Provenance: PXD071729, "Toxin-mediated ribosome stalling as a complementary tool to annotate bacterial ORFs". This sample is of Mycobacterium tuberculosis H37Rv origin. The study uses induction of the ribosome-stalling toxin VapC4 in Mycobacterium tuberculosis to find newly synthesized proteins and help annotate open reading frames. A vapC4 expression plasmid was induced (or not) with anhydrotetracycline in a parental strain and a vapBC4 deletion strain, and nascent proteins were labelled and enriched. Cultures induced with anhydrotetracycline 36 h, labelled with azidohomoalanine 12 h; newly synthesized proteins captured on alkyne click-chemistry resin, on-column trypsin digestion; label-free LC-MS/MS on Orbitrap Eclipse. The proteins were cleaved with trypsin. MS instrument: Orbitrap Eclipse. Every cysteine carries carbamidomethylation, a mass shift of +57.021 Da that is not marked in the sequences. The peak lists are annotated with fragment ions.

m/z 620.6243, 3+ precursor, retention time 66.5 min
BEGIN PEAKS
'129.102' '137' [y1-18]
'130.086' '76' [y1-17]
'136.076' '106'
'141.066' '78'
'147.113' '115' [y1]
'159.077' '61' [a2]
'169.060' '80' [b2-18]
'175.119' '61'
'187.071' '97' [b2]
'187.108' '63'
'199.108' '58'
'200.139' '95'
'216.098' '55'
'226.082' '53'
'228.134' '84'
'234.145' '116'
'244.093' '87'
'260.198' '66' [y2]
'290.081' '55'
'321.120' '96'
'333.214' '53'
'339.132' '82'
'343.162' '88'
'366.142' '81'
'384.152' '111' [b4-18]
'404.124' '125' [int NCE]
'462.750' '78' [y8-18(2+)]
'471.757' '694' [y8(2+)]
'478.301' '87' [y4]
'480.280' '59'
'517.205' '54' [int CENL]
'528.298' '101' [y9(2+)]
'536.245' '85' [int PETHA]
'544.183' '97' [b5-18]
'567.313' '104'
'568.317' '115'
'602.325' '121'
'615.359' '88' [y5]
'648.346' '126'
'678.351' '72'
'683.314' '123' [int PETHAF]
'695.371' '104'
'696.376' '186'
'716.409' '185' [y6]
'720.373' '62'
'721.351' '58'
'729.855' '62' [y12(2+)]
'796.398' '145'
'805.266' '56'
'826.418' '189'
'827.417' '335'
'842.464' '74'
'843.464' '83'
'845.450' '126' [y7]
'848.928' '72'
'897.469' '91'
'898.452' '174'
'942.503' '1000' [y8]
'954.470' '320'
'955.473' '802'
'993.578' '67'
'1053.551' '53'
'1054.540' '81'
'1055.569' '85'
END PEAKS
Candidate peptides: {"EGTNCENLPETHAFLK": "secure"}
Modifications: only the fixed ones
Formula: C79H122N22O28S
Bond coverage: 10 of 15
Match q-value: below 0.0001
Measured neutral mass: 1858.851 Da
Residues whose order the peaks leave open: E1-G2, T3-N4, C5-N7, A13-F14
Probable co-eluting peptide: ADVGAMQSFVSK/2 at m/z 620.31, with y2 (234.145); y3 (333.214); b4 (343.162); y4 (480.280); y5 (567.313); y6 (695.371); y7 (826.418); y9 (954.470)